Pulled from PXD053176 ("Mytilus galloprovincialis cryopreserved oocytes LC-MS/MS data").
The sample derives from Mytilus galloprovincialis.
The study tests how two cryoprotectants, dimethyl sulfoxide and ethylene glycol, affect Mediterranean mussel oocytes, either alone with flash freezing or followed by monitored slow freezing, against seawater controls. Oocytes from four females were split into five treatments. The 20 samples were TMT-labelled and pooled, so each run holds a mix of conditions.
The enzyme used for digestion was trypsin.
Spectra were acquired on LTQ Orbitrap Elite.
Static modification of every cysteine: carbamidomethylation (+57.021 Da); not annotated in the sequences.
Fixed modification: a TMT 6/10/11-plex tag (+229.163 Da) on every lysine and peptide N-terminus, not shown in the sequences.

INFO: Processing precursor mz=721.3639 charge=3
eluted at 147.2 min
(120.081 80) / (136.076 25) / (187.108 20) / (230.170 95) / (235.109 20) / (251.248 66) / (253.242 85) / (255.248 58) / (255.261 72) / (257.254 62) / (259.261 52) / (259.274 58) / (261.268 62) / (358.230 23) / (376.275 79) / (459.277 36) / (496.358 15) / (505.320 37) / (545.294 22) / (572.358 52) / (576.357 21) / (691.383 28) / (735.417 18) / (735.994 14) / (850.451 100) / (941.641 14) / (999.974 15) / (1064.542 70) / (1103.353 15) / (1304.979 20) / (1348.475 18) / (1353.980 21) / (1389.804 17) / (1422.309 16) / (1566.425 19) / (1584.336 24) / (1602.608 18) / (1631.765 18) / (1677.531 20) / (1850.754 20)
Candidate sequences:
  QTLYDVDFEMDAEK, probability 99%
Monoisotopic mass: 2161.0655 Da | Mass error: +2.0 ppm | Backbone bonds with an ion: 10 of 13 | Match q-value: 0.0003 | Order taken from the database: V6-D7, F8-M10
Annotated peaks: 376.28 -> y1, 505.32 -> y2, 576.36 -> y3, 691.38 -> y4, 358.23 -> b1, 459.28 -> b2, 572.36 -> b3, 735.42 -> b4, 850.45 -> b5, 1064.54 -> b7, 120.08 -> immonium F, 136.08 -> immonium Y, 230.17 -> whole tag